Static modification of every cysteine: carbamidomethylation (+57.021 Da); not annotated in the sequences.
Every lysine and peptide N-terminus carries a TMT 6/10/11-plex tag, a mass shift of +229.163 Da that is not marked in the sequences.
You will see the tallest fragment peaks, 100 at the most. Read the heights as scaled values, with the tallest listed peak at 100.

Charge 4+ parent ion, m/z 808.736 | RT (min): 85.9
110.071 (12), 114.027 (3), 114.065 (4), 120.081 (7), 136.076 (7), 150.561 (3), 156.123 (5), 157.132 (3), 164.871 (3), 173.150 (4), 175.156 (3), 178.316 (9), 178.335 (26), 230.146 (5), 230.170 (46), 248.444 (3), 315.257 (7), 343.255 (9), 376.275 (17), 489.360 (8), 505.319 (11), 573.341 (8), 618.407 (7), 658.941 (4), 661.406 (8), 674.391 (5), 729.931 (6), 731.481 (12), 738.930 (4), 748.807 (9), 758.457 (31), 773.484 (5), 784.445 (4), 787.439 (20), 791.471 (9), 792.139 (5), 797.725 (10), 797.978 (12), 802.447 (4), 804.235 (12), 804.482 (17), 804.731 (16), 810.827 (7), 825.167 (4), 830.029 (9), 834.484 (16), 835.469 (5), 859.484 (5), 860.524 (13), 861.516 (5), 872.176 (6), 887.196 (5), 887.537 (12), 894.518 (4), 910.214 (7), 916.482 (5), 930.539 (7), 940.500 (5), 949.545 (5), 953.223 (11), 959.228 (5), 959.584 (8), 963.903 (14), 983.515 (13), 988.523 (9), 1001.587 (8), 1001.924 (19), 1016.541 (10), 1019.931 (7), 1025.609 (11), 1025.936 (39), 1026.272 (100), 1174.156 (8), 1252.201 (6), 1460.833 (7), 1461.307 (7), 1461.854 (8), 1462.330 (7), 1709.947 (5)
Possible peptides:
- LTETQGELKDLTQKVELLEK | 99%
Formula: C133[13C]16H255N29[15N]4O44
Theoretical neutral mass: 3230.9149 Da
Cleavages seen: 17 of 19
Source protein: Small kinetochore-associated protein (KNSTRN, Q9Y448)
Location: 193-212
Precursor neutral mass: 3230.915 Da
Residues the ladder does not order: T2-E3, L8-K9
Ions assigned:
- 376.275: y1
- 505.319: y2
- 618.407: y3
- 731.481: y4
- 860.524: y5
- 959.584: y6
- 658.941: y7^2+
- 773.484: y9^2+
- 830.029: y10^2+
- 887.537: y11^2+
- 748.807: y13^3+
- 810.827: y15^3+
- 887.196: y17^3+
- 963.903: y19^3+
- 343.255: b1
- 573.341: b3
- 674.391: b4
- 802.447: b5
- 859.484: b6
- 988.523: b7
- 729.931: b9^2+
- 787.439: b10^2+
- 894.518: b12^2+
- 758.457: b14^3+
- 791.471: b15^3+
- 834.484: b16^3+
- 872.176: b17^3+
- 784.445: b5-18
- 835.469: b11-17^2+
- 949.545: b13-18^2+
- 315.257: a1
- 804.235: precursor-18^4+
- 804.482: precursor-17^4+
- 230.170: whole tag
- 804.731: precursor-17^4+ 13C

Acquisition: The sample analysed here came from Homo sapiens. Experimental condition: material: cultured cells. Digestion enzyme: trypsin. The instrument in this experiment was Orbitrap Fusion Lumos; ions were fragmented by HCD.